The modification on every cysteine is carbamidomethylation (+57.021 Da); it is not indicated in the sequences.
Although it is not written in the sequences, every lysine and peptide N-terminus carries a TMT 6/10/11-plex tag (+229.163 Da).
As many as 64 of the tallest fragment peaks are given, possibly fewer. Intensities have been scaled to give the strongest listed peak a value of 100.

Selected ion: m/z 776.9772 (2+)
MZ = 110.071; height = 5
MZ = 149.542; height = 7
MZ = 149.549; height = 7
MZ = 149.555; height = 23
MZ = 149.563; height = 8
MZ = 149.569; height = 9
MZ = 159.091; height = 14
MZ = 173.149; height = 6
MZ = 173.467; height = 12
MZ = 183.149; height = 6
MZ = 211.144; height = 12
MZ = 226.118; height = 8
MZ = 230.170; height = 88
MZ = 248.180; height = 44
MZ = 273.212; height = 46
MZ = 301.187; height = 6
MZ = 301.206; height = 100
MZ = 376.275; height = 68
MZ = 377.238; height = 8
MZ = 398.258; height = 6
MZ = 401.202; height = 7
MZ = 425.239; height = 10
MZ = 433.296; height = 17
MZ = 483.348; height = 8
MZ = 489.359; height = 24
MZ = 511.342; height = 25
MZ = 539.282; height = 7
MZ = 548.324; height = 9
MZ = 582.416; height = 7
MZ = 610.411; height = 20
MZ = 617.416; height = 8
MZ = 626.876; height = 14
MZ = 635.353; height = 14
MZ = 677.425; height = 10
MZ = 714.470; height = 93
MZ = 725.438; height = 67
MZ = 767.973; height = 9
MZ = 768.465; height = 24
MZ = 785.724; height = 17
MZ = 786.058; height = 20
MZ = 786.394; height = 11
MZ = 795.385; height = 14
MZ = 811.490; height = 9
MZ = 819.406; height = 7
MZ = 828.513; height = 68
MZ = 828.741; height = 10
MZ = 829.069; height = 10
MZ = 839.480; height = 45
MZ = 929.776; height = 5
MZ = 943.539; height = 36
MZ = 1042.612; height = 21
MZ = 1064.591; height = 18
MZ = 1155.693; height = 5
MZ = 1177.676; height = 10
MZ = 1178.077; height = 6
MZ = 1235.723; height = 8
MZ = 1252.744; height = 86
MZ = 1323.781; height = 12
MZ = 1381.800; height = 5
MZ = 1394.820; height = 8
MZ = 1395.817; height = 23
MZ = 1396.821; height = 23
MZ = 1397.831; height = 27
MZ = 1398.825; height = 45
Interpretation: APLVDNPQIK
Probability correct: 0.99
PTMs: only the fixed ones
Formula: C65[13C]8H123N15[15N]2O19
Explained intensity: 68%
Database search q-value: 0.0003
Protein: Cation-transporting ATPase-like protein (CTHT_0032200, G0S4Z4)
Measured neutral mass: 1551.940 Da
Peak identities:
183.149 → internal-PL-CO
211.144 → internal-PL
226.118 → internal-PQ
230.170 → whole tag
273.212 → a1
301.206 → b1
376.275 → y1
398.258 → b2
425.239 → internal-PLVD
483.348 → a3
489.359 → y2
511.342 → b3
539.282 → internal-PLVDN
582.416 → a4
610.411 → b4
617.416 → y3
626.876 → y9(2+)
714.470 → y4
725.438 → b5
767.973 → precursor-H2O(2+)
768.465 → precursor-NH3(2+)
811.490 → y5-NH3
828.513 → y5
839.480 → b6
943.539 → y6
1042.612 → y7
1064.591 → b8
1155.693 → y8
1177.676 → b9
1235.723 → y9-NH3
1252.744 → y9

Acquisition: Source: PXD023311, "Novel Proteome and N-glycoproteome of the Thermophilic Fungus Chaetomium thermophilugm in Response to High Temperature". Species: Thermochaetoides thermophila. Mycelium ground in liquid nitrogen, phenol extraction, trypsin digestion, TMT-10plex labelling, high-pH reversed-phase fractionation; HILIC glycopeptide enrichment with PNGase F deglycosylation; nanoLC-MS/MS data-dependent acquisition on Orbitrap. Conditions of this sample: strain: CGMCC 3.17990; material: mycelium; medium: CCM medium; time: 3 days growth; temperature: 30, 50 and 55 °C mixed in one TMT set; fraction: 8. Peptides were generated by digestion with trypsin. Instrument: Q Exactive Plus (fragmentation by HCD).